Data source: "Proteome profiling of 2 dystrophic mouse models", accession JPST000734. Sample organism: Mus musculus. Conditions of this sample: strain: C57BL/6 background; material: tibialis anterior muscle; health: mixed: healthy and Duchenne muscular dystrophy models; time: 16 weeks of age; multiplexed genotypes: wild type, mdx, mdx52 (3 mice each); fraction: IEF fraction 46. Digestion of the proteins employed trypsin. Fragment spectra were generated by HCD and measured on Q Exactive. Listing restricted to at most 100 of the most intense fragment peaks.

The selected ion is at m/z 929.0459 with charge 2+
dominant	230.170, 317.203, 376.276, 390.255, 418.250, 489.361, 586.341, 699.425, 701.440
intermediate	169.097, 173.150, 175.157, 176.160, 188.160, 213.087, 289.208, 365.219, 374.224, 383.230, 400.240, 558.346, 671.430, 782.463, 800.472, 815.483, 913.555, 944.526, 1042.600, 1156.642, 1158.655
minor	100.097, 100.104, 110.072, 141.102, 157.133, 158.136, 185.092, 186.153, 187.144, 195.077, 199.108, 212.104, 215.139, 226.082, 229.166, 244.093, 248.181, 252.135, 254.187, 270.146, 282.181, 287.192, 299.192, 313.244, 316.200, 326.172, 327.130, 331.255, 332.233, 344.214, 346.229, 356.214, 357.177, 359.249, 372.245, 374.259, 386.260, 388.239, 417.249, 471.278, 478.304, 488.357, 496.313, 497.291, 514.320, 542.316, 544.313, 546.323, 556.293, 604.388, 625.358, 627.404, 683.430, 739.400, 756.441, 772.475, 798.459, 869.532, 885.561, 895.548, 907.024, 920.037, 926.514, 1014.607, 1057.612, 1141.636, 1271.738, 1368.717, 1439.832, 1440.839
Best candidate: (tmt)-STPAITLENPDIK(tmt) (0.99)
Chemical formula: C77[13C]8H143N17[15N]2O26
Theoretical neutral mass: 1856.0661 Da
Mass error: +6.0 ppm
Matched intensity: 83%
Backbone bonds with an ion: 11 of 12
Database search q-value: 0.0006
Source protein: NADH-cytochrome b5 reductase 3 (Cyb5r3, Q9DCN2)
Protein's organism: Mus musculus
Observed mass: 1856.077 Da
Order taken from the database: P3-A4
Assigned peaks:
y1+ +K(tmt) 376.276
y2+ +I 489.361
y3+ +D 604.388
y4+ +P 701.440
y5+ +N 815.483
y6+ +E 944.526
y7+ +L 1057.612
y8+ +T 1158.655
y9+ +I 1271.738
y11+ +PA 1439.832
b1+ +(tmt)-S 317.203
b2+ +T 418.250
b4+ +PA 586.341
b5+ +I 699.425
b6+ +T 800.472
b7+ +L 913.555
b8+ +E 1042.600
b9+ +N 1156.642
b11+ +PD 1368.717
y1-NH3+ 359.249
y4-H2O+ 683.430
y5-NH3+ 798.459
y6-H2O+ 926.514
y8-NH3+ 1141.636
b2-H2O+ 400.240
b3-H2O+ 497.291
b6-H2O+ 782.463
b7-H2O+ 895.548
a1+ 289.208
a2+ 390.255
a4+ 558.346
a5+ 671.430
a6+ 772.475
a7+ 885.561
a8+ 1014.607
parent-H2O++ 920.037
internal-PA-CO 141.102
internal-PA 169.097
internal-PD-CO 185.092
internal-IT-CO 187.144
internal-TP 199.108
internal-NP 212.104
internal-PD 213.087
internal-IT 215.139
internal-EN-H2O 226.082
internal-EN 244.093
internal-TPA-H2O 252.135
internal-TPA 270.146
internal-PAI 282.181
internal-PDI 326.172
internal-NPD 327.130
internal-LEN 357.177
internal-TPAI 383.230
internal-PAITL 496.313
internal-PAITLE 625.358
whole tag 230.170
y11+ M+1 1440.839